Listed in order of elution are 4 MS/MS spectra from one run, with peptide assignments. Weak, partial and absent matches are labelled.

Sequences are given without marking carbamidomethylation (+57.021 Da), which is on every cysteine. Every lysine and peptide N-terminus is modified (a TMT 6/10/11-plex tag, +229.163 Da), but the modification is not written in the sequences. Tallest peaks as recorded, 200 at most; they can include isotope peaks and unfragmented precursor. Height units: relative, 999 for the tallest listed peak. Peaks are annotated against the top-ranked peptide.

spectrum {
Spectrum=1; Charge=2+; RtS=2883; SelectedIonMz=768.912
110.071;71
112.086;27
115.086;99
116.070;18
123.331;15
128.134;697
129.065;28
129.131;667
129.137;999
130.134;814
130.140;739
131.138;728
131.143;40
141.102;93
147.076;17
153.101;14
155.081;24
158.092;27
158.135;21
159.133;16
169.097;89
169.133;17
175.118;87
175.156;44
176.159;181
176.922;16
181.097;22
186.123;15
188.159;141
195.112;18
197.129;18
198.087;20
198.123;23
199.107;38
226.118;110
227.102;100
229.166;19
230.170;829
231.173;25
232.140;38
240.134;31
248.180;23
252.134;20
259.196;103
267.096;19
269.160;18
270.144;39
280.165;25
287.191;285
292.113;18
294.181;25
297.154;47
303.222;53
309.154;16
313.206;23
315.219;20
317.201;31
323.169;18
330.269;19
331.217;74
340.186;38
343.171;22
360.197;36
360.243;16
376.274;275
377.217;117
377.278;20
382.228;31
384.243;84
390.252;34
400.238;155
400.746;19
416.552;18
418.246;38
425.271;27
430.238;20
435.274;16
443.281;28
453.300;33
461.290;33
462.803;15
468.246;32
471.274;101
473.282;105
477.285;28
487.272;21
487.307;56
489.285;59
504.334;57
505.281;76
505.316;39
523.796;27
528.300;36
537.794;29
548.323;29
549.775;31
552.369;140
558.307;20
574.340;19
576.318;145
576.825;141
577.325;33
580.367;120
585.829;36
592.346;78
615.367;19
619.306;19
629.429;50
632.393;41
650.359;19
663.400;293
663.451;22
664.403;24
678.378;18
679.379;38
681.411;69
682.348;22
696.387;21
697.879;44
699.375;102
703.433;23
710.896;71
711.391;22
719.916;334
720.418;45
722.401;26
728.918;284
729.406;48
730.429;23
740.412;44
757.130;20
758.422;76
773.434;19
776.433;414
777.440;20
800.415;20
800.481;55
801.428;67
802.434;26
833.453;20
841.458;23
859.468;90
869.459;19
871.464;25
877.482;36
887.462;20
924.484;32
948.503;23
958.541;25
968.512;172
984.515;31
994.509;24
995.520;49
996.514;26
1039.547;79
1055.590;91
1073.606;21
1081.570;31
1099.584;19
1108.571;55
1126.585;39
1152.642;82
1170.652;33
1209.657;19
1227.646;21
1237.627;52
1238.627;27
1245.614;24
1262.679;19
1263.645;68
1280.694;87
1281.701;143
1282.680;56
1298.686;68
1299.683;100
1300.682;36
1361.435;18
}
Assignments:
mz,ion
128.13,reporter
129.13,reporter
129.14,reporter
130.13,reporter
130.14,reporter
131.14,reporter
131.14,reporter
230.17,tag ion
231.17,tag ion M+1
259.20,a_1+
287.19,b_1+
294.18,PPV internal
376.27,y_1+
377.28,y_1+ M+1
384.24,b_2+
430.24,y_6-H3PO4++
453.30,a_3+
487.31,y_2-H2O+
505.32,y_2+
528.30,y_8-H3PO4++
552.37,a_4+
574.34,y_3-H2O+
580.37,b_4+
592.35,y_3+
663.40,b_5-H3PO4+
664.40,b_5-H3PO4+ M+1
679.38,y_4+
719.92,precursor-H3PO4++
720.42,precursor-H3PO4++ M+1
758.42,y_5-H2O+
776.43,y_5+
777.44,y_5+ M+1
859.47,y_6-H3PO4+
958.54,y_7-H3PO4+
1055.59,y_8-H3PO4+
1152.64,y_9-H3PO4+
Putative IDs:
- GPPVT[Phospho]PSSEK 90%
Molecular formula: C59[13C]8H112N13[15N]2O23P | Matched intensity: 57%

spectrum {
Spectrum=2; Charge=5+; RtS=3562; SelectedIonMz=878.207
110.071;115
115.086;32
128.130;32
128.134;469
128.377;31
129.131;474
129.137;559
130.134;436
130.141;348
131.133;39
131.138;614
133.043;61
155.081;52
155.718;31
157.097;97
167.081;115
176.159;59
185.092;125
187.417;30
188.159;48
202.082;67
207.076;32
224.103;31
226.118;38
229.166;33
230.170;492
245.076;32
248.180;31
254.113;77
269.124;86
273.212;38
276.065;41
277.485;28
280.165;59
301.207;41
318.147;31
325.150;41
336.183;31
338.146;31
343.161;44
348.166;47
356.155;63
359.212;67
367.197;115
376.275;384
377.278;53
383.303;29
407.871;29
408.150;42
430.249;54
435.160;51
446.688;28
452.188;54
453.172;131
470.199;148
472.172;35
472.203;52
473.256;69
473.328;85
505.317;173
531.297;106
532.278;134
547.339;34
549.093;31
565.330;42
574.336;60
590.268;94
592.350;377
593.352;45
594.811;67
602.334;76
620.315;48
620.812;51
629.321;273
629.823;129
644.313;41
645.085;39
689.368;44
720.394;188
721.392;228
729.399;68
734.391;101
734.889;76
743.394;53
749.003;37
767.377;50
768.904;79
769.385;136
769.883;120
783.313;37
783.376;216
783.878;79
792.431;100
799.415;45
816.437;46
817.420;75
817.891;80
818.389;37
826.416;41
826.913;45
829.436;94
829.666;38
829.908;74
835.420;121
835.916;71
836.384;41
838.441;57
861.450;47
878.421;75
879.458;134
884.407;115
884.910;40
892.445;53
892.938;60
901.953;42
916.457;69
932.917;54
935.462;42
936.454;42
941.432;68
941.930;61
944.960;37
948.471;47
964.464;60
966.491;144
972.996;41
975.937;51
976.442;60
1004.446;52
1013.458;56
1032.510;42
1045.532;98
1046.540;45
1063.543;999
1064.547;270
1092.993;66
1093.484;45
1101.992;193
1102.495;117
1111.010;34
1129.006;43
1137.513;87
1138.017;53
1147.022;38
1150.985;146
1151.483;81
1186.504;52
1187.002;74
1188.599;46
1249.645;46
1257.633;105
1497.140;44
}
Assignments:
mz,ion
128.13,reporter
128.13,reporter
129.13,reporter
129.14,reporter
130.13,reporter
130.14,reporter
131.13,reporter
131.14,reporter
133.04,imm C(cam)
155.08,PG internal
157.10,PS-CO internal
167.08,PS-H2O internal
185.09,PS internal
202.08,NS internal
226.12,APG internal
230.17,tag ion
269.12,PGN internal
273.21,a_1+
276.07,CD internal
301.21,b_1+
343.16,PSSA internal
356.16,PGNS internal
376.28,y_1+
377.28,y_1+ M+1
430.25,b_2+
470.20,PGNSN internal
472.20,PSSAE internal
505.32,y_2+
531.30,b_3+
532.28,y_8++
574.34,y_3-H2O+
592.35,y_3+
593.35,y_3+ M+1
594.81,b_9++
602.33,b_4+
629.32,b_10-H3PO4++
629.82,b_10-H3PO4++ M+1
689.37,b_5+
721.39,y_4+
734.39,b_12-H3PO4++
734.89,b_12-H3PO4++ M+1
783.38,b_12++
783.88,b_12++ M+1
792.43,y_5+
799.42,b_6-H2O+
817.42,b_6+
817.89,b_13-H2O++
818.39,b_13-H2O++ M+1
835.42,b_14-H3PO4++
835.92,b_14-H3PO4++ M+1
861.45,y_6-H2O+
884.41,b_14++
884.91,b_14++ M+1
892.45,b_15-H3PO4++
932.92,b_15-NH3++
941.43,b_15++
941.93,b_15++ M+1
964.46,b_17-H3PO4++
966.49,y_7+
975.94,b_16-H2O++
976.44,b_16-H2O++ M+1
1004.45,b_17-H2O++
1013.46,b_17++
1032.51,b_8+
1045.53,y_8-H2O+
1046.54,y_8-H2O+ M+1
1063.54,y_8+
1064.55,y_8+ M+1
1101.99,b_19-H3PO4++
1102.50,b_19-H3PO4++ M+1
1137.51,b_20-H3PO4++
1138.02,b_20-H3PO4++ M+1
1150.99,b_19++
1151.48,b_19++ M+1
1186.50,b_20++
1187.00,b_20++ M+1
1249.65,y_10+
1257.63,b_10-H3PO4+
Putative IDs:
- AETASQSQRS[Phospho]PISDNSGCDAPGNSNPSLSVPSSAESEK 99%
Molecular formula: C168[13C]8H287N50[15N]2O74PS | Matched intensity: 73%

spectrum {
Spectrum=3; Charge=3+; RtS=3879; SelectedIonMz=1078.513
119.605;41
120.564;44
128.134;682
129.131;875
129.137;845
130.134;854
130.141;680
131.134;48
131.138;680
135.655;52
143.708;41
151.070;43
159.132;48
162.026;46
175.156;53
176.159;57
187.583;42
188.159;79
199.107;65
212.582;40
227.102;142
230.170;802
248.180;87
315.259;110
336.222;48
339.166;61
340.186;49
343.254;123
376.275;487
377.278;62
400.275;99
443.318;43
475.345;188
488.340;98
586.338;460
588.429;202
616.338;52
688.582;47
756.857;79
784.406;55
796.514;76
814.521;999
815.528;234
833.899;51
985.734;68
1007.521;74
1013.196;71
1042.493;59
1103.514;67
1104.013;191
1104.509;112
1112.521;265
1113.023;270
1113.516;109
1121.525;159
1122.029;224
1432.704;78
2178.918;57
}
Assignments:
mz,ion
128.13,reporter
129.13,reporter
129.14,reporter
130.13,reporter
130.14,reporter
131.13,reporter
131.14,reporter
199.11,PE-CO internal
227.10,PE internal
230.17,tag ion
315.26,a_1+
340.19,PEI internal
343.25,b_1+
376.28,y_1+
377.28,y_1+ M+1
400.28,b_2+
443.32,a_3+
475.35,y_2+
586.34,b_4+
588.43,y_3+
784.41,b_6-H3PO4+
796.51,y_5-H2O+
814.52,y_5+
815.53,y_5+ M+1
1042.49,b_8-H3PO4+
1104.01,b_19-H3PO4++
1104.51,b_19-H3PO4++ M+1
Putative IDs:
- LGADES[Phospho]EEEGRRGSLS[Phospho]NAGDPEIVK 45%
- LGADES[Phospho]EEEGRRGS[Phospho]LSNAGDPEIVK 40%
Positional isomers that this scan does not fully resolve.

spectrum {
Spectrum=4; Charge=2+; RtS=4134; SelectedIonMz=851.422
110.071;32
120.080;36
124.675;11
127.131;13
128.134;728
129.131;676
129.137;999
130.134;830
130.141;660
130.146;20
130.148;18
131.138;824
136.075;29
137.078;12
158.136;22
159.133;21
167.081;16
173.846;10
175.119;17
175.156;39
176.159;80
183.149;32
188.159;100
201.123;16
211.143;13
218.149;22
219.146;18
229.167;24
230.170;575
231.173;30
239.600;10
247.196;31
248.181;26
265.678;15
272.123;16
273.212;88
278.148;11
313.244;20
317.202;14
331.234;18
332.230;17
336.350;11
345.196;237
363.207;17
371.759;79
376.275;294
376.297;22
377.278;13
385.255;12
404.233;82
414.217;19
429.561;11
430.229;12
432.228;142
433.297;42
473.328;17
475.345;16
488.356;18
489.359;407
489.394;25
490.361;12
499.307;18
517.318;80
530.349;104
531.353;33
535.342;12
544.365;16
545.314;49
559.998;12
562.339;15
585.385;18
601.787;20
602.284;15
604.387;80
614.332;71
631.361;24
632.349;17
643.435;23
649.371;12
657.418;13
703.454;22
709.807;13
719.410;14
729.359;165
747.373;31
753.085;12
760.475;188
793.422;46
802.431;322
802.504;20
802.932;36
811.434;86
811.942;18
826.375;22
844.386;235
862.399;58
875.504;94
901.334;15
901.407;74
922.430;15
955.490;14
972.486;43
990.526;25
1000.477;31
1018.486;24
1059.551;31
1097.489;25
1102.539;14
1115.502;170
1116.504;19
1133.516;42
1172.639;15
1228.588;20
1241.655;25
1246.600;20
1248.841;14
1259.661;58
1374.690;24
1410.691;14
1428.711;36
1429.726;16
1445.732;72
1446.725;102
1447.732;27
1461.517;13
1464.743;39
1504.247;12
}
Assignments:
mz,ion
127.13,reporter
128.13,reporter
129.13,reporter
129.14,reporter
130.13,reporter
130.14,reporter
130.15,reporter
130.15,reporter
131.14,reporter
201.12,SL internal
230.17,tag ion
231.17,tag ion M+1
272.12,DGV internal
317.20,a_1+
345.20,b_1+
376.28,y_1+
377.28,y_1+ M+1
404.23,a_2+
414.22,b_2-H2O+
432.23,b_2+
489.36,y_2+
490.36,y_2+ M+1
517.32,a_3+
545.31,b_3+
604.39,y_3+
614.33,b_4-H3PO4+
703.45,y_4+
729.36,b_5-H3PO4+
760.48,y_5+
802.43,precursor-H3PO4++
802.93,precursor-H3PO4++ M+1
844.39,b_6-H3PO4+
875.50,y_6+
901.41,b_7-H3PO4+
990.53,y_7+
1000.48,b_8-H3PO4+
1059.55,y_8-H3PO4+
1115.50,b_9-H3PO4+
1116.50,b_9-H3PO4+ M+1
1172.64,y_9-H3PO4+
1228.59,b_10-H3PO4+
1259.66,y_10-H3PO4+
Putative IDs:
- DSLS[Phospho]DDGVDLK 99%
Molecular formula: C63[13C]8H119N14[15N]2O29P | Matched intensity: 78%

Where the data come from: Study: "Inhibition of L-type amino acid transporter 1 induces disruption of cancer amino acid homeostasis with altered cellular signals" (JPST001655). Organism(s): Homo sapiens. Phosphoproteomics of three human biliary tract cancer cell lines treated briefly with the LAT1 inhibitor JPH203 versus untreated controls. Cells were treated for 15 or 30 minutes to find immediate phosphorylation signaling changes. Sample conditions: material: biliary tract cancer cells; strain: KKU-055; time: 30 min; extract: Fe(III)-IMAC phosphopeptide enrichment. Proteins were cut into peptides with trypsin. What were the spectra measured on? Q Exactive.